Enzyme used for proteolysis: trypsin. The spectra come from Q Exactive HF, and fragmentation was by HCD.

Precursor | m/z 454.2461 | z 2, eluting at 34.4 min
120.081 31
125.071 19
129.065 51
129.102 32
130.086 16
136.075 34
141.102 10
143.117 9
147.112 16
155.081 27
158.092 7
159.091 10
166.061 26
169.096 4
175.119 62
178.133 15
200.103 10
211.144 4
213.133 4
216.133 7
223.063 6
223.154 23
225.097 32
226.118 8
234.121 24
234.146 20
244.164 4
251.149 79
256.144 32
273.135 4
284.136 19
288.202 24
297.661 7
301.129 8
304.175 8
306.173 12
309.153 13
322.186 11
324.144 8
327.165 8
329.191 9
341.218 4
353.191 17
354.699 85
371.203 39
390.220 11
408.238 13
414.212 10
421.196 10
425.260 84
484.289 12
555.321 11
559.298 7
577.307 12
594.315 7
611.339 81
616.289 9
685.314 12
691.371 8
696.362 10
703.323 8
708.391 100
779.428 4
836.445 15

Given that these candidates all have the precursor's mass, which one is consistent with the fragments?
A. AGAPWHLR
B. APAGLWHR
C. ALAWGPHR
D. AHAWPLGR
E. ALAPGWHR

A, AGAPWHLR. b and y ions with a match: 12 for A, 5 for B, 2 for C, 2 for D and 2 for E.

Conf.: 99%
What each peak is:
  175.119 y1+
  288.202 y2+
  425.260 y3+
  611.339 y4+
  306.173 y4++
  708.391 y5+
  354.699 y5++
  779.428 y6+
  390.220 y6++
  836.445 y7+
  129.065 b2+
  200.103 b3+
  158.092 y1-NH3+
  408.238 y3-NH3+
  594.315 y4-NH3+
  297.661 y4-NH3++
  691.371 y5-NH3+
  141.102 int(AP-CO)
  169.096 int(AP)
  223.154 int(HL-CO)
  226.118 int(GAP)
  251.149 int(HL)
  256.144 int(PW-CO)
  284.136 int(PW)
  324.144 int(WH)
  421.196 int(PWH)
  159.091 immonium W